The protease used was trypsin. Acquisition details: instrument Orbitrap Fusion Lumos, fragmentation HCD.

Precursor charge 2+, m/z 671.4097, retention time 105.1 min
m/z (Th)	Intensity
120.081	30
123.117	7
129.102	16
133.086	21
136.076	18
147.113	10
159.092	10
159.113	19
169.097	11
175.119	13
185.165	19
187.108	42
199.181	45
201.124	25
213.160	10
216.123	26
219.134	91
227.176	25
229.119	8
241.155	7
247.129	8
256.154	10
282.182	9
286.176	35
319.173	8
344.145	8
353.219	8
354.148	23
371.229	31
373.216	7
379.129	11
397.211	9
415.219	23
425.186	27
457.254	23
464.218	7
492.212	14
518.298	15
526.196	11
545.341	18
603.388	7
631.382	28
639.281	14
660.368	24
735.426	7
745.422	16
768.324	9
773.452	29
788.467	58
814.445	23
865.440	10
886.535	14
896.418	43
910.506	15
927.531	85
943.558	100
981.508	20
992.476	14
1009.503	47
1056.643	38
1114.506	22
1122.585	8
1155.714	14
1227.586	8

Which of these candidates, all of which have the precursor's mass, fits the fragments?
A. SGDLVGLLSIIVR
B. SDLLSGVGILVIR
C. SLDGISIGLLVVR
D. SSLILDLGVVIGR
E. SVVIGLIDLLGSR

E
Counting the matched b and y ions gives 1 for A, 1 for B, 2 for C, 1 for D and 11 for E.

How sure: confident, 99%
Ion assignments: 175.119 (y1+), 319.173 (y3+), 545.341 (y5+), 660.368 (y6+), 773.452 (y7+), 886.535 (y8+), 943.558 (y9+), 1056.643 (y10+), 1155.714 (y11+), 187.108 (b2+), 286.176 (b3+), 169.097 (b2-H2O+), 159.113 (a2+), 371.229 (LLGS internal)